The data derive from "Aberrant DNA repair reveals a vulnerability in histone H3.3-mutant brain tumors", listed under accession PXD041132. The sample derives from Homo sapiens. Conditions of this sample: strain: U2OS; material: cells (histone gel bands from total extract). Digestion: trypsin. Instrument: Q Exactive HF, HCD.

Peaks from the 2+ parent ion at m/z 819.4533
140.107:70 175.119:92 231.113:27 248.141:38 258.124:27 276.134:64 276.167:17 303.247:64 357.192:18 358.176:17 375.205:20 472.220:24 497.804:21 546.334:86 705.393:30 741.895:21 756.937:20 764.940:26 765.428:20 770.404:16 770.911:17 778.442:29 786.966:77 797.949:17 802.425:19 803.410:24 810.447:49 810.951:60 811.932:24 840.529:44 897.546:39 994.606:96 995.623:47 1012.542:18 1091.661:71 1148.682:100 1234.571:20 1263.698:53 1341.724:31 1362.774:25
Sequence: QFVDGPPGPVK(prop)K(prop)TR, high
Precursor error: -1.0 ppm | Share of listed intensity explained: 61% | Cleavages seen: 9 of 13 | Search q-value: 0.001 | Protein's organism: Homo sapiens | Order not shown by the fragments: Q1-F2, P9-K12
Marked peaks:
y1	175.119
y2	276.167
y6	840.529
y7	897.546
y8	994.606
y8^2	497.804
y9	1091.661
y9^2	546.334
y10	1148.682
y11	1263.698
y12	1362.774
b2	276.134
b3	375.205
b2-H2O	258.124
b3-H2O	357.192
b3-NH3	358.176
b4-H2O	472.220
a2	248.141
precursor-H2O^2	810.447
precursor-NH3^2	810.951